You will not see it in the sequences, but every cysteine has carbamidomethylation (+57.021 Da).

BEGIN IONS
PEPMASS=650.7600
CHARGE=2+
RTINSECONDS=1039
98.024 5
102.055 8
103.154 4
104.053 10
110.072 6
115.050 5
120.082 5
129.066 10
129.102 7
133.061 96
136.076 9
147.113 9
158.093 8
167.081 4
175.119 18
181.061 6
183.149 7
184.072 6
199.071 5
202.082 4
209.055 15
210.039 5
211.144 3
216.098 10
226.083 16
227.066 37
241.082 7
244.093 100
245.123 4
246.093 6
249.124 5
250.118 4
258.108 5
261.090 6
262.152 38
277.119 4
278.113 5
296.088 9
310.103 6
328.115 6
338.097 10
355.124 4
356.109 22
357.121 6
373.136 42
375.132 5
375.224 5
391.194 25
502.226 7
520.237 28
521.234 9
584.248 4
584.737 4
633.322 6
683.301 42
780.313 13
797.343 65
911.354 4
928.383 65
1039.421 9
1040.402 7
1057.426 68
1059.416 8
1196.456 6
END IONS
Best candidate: DQEMNYEESR
Assignment confidence: near certain
Modified residues: none; Elemental formula: C51H77N15O23S; Theoretical neutral mass: 1299.5037 Da; Precursor error: +1.3 ppm; Intensity explained: 71%; Bond coverage: 8 of 9; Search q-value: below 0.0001
Peaks accounted for: imm E = 102.055, imm M = 104.053, imm Y = 136.076, y1-NH3+ = 158.093, y1+ = 175.119, a2+ = 216.098, b2-H2O+ = 226.083, b2-NH3+ = 227.066, b2+ = 244.093, y2-NH3+ = 245.123, internal-MN = 246.093, internal-NY-CO = 250.118, internal-QE = 258.108, internal-EM = 261.090, y2+ = 262.152, internal-NY = 278.113, b3-H2O+ = 355.124, b3-NH3+ = 356.109, internal-EMN-H2O = 357.121, b3+ = 373.136, internal-EMN = 375.132, y3+ = 391.194, y4-H2O+ = 502.226, y4+ = 520.237, y9-NH3++ = 584.737, y5+ = 683.301, y6-NH3+ = 780.313, y6+ = 797.343, y7-NH3+ = 911.354, y7+ = 928.383, y8-H2O+ = 1039.421, y8-NH3+ = 1040.402, y8+ = 1057.426

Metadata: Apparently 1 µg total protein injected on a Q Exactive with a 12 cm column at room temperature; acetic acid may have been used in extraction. Digestion: trypsin. The peptide ions were fragmented by HCD.